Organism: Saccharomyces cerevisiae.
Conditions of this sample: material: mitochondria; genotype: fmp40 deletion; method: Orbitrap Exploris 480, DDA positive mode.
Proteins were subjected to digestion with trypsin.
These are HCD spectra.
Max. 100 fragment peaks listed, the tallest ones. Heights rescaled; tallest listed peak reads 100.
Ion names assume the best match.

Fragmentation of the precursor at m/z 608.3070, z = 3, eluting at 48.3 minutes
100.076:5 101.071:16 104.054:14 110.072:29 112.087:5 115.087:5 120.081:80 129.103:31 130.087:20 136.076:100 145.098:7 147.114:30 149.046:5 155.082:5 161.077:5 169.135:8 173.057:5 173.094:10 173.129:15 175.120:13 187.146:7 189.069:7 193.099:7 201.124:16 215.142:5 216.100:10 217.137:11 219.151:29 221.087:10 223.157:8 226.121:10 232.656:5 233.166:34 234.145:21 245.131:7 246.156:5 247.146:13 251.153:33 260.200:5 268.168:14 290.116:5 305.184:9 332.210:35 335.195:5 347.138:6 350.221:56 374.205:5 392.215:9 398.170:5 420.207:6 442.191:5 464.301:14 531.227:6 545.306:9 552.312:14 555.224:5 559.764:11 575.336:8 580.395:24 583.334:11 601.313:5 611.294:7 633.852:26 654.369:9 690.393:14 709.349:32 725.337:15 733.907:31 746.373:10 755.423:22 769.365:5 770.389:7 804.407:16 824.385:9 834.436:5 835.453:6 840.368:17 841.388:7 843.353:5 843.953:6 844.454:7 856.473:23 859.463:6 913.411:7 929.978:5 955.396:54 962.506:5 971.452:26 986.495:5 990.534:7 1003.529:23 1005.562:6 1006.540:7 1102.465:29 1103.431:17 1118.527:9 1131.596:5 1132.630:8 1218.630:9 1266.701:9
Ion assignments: y1 +R (175.120), y2 +A (246.156), y5 +SHI (583.334), y6 +A (654.369), y7 +T (755.423), y8 +T (856.473), y9 +F (1003.529), y10 +Q (1131.596), y11 +S (1218.630), y14^2 +MGM (769.365), b2 +AT (173.094), y9-NH3 (986.495), y11-NH3^2 (601.313), b2-H2O (155.082), b3-H2O (268.168), a2 (145.098), internal-MSQ (347.138), immonium Q (101.071), immonium M (104.054), immonium H (110.072), immonium R-NH3 (112.087), immonium F (120.081)
ID: ATIMGMSQFTTASHIAR
Probability: 99%
Alternative assignments: none
Molecular formula: C77H127N23O24S2
Explained intensity: 22%
Bonds covered: 11 of 16
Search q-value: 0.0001
Organism: Saccharomyces cerevisiae
Measured neutral mass: 1821.899 Da
Stretches of unproven order: A1-T2, M4-M6, S13-I15
Apparently also in the isolation window: IFDDNSYWR [z=2] - y4 (611.294), y5 (725.337), y6 (840.368), y7 (955.396), y8 (1102.465)